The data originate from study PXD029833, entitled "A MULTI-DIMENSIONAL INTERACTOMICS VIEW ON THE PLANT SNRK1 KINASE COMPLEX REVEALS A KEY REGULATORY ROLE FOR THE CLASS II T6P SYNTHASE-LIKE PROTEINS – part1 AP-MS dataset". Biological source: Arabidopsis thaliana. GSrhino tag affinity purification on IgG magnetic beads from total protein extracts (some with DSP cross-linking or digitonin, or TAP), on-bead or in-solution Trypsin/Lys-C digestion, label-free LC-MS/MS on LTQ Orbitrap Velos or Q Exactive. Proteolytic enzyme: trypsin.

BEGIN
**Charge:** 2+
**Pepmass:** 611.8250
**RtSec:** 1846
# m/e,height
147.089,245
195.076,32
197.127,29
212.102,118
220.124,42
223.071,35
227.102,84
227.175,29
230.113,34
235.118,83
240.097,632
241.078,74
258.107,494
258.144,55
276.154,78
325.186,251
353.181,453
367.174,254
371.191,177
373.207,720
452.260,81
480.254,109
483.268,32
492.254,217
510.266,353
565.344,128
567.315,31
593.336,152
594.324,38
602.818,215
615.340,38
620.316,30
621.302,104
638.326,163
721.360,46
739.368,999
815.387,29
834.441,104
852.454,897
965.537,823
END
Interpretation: EQLLTQHPEK (99%)
Modified residues: none; Formula: C53H87N15O18; Theoretical neutral mass: 1221.6354 Da; Error: +0.1 ppm; Protein: Alpha,alpha-trehalose-phosphate synthase [UDP-forming] 5 (TPS5, O23617); Location: 357-366; Species: Arabidopsis thaliana; Precursor neutral mass: 1221.635 Da; Termini: one end was not made by the enzyme; Order not shown by the fragments: E1-Q2, E9-K10
Annotation:
227.102,internal-PE
227.175,internal-LL
230.113,a2
235.118,internal-HP
240.097,b2-H2O
241.078,b2-NH3
258.107,b2
258.144,y2-H2O
276.154,y2
353.181,b3-H2O
367.174,internal-TQH
371.191,b3
373.207,y3
480.254,internal-LTQH
483.268,y8++
492.254,y4-H2O
510.266,y4
567.315,b5-H2O
602.818,prec-H2O++
620.316,y5-H2O
621.302,y5-NH3
638.326,y5
721.360,y6-H2O
739.368,y6
834.441,y7-H2O
852.454,y7
965.537,y8